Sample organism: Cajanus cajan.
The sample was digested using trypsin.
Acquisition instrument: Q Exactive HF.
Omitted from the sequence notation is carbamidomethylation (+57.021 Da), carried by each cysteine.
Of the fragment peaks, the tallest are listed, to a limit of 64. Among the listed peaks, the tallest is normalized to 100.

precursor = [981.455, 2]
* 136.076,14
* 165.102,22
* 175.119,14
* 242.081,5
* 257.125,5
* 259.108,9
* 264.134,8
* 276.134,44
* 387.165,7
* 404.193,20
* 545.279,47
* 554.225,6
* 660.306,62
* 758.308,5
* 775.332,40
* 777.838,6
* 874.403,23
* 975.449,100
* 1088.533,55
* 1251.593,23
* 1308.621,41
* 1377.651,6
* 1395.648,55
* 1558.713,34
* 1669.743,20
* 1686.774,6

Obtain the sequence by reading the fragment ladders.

The precursor, m/z 981.455 with charge state 2+, has neutral mass 1960.895 Da.

Take water plus a proton (19.018) as the start and read the y series from the C-terminus:
y1 175.119: +156.101 = R
y(n) 545.279: +370.160 = an unassigned stretch
y(n) 660.306: +115.027 = D
y(n) 775.332: +115.026 = D
y(n) 874.403: +99.071 = V
y(n) 975.449: +101.046 = T
y(n) 1088.533: +113.084 = L/I
y(n) 1251.593: +163.060 = Y
y(n) 1308.621: +57.028 = G
y(n) 1395.648: +87.027 = S
y(n) 1558.713: +163.065 = Y
y(n) 1686.774: +128.061 = Q
From the final y ion to the full peptide (MH+): 275.13 = tentatively F + Q, or K + M(+15.99), order unknown

b ions in order from the N-terminus, measured from a proton (1.007):
b2 276.134: +275.127 = tentatively F + Q, or K + M(+15.99), order unknown
b3 404.193: +128.059 = Q

The steps fix [gap 275.127]QYSGYLTVDD[gap 370.160]R, where a mass stands for residues that they leave open. Read L as L or I.

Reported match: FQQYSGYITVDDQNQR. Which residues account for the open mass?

FQ weighs 275.127, for the gap of 275.127.
QNQ weighs 370.160, for the gap of 370.160.
Peptide mass: 1960.892 Da (calculated).

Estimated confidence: near certain, 99%
Ion assignments: 136.08 is immonium Y; 175.12 is y1; 257.13 is internal-QQ; 259.11 is b2-NH3; 276.13 is b2; 387.17 is b3-NH3; 404.19 is b3; 545.28 is y4; 660.31 is y5; 758.31 is y6-NH3; 775.33 is y6; 874.40 is y7; 975.45 is y8; 1088.53 is y9; 1251.59 is y10; 1308.62 is y11; 1377.65 is y12-H2O; 1395.65 is y12; 1558.71 is y13; 1669.74 is y14-NH3; 1686.77 is y14